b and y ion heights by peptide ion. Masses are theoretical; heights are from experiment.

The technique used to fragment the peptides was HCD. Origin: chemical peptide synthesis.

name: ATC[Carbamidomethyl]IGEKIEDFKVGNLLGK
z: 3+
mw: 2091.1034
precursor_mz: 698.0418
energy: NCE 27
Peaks
147.113 / 0.484 (y1)
173.092 / 0.161 (b2)
204.134 / 0.419 (y2)
301.187 / 0.419 (y6^2+)
333.123 / 0.129 (b3)
414.769 / 0.065 (y8^2+)
430.302 / 0.129 (y4)
446.207 / 0.032 (b4)
488.303 / 0.419 (y9^2+)
544.345 / 0.129 (y5)
601.367 / 0.258 (y6)
666.880 / 0.161 (y12^2+)
700.435 / 0.258 (y7)
730.927 / 0.516 (y13^2+)
795.448 / 0.709 (y14^2+)
823.959 / 1.000 (y15^2+)
828.530 / 0.516 (y8)
880.501 / 0.903 (y16^2+)
960.517 / 0.258 (y17^2+)
1002.492 / 0.032 (b9)
1011.040 / 0.226 (y18^2+)
1117.519 / 0.194 (b10)
1264.588 / 0.065 (b11)

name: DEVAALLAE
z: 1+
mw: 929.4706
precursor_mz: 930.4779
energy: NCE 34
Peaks
148.060 / 0.040 (y1)
219.098 / 0.120 (y2)
245.077 / 0.410 (b2)
332.182 / 0.040 (y3)
344.145 / 0.610 (b3)
415.182 / 0.690 (b4)
445.266 / 0.020 (y4)
486.219 / 1.000 (b5)
599.304 / 0.360 (b6)
712.388 / 0.040 (b7)

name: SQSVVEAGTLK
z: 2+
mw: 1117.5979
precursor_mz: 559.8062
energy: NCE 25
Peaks
147.113 / 0.020 (y1)
216.098 / 0.790 (b2)
260.197 / 0.020 (y2)
303.130 / 0.140 (b3)
361.245 / 0.010 (y3)
402.198 / 0.050 (b4)
418.266 / 0.050 (y4)
489.303 / 0.090 (y5)
501.267 / 0.020 (b5)
516.290 / 0.020 (y10^2+)
618.346 / 0.210 (y6)
717.414 / 0.480 (y7)
816.483 / 0.220 (y8)
903.515 / 1.000 (y9)